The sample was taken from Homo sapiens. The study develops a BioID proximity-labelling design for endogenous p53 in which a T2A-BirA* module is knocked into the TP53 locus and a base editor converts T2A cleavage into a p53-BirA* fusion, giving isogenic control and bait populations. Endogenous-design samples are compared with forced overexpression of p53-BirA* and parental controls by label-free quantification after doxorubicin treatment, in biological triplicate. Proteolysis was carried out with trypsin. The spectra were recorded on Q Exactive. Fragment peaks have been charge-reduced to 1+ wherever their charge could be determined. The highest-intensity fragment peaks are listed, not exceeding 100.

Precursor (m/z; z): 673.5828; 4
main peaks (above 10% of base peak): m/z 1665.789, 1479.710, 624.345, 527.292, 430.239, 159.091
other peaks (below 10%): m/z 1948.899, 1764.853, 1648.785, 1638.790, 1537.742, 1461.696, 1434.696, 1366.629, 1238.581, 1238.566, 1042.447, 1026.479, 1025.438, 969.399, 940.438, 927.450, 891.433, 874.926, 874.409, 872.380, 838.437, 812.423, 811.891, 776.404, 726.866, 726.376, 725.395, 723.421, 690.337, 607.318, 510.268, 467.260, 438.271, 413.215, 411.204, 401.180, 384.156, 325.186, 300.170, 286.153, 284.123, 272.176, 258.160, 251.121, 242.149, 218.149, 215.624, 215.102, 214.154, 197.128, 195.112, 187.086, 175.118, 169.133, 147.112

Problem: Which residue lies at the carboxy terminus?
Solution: Arginine, written R.

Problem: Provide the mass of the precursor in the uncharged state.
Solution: From (m/z − 1.00728) × 4 we get 2690.302 Da.

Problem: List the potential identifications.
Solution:
1. M[+15.9949]FCQLAKTCPVQLWVDSTPPPGTR (confidence 0.99)

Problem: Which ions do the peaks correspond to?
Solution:
159.091: Imm-W
169.133: int(PV-28)
175.118: y1
195.112: int(PP)
197.128: int(PV)
214.154: int(QL-28)
215.102: int(VD)
215.624: y4(2+)
242.149: int(QL)
258.160: int(WV-28)
272.176: int(LW-28)
286.153: int(WV)
300.170: int(LW)
325.186: int(PVQ)
401.180: int(WVD)
413.215: y4-17
430.239: y4
438.271: int(PVQL)
510.268: y5-17
527.292: y5
607.318: y6-17
624.345: y6
723.421: int(PVQLWV)
725.395: y7
812.423: y8
927.450: y9
940.438: b16(2+)
1042.447: b9
1238.566: b11
1366.629: b12
1461.696: b13-18
1479.710: b13
1665.789: b14
1764.853: b15
1948.899: b17-18

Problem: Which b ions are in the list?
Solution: b9, b11, b12, b13, b14, b15 and b16.

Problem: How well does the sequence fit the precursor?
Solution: The calculated value is m/z 673.5827, and the resulting error is +0.1 ppm.

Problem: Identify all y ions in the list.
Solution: y1, y4, y5, y6, y7, y8 and y9.

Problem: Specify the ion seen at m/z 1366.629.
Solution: Peak at m/z 1366.629, assigned b12: the first 12 residues (MFCQLAKTCPVQ), charge 1+.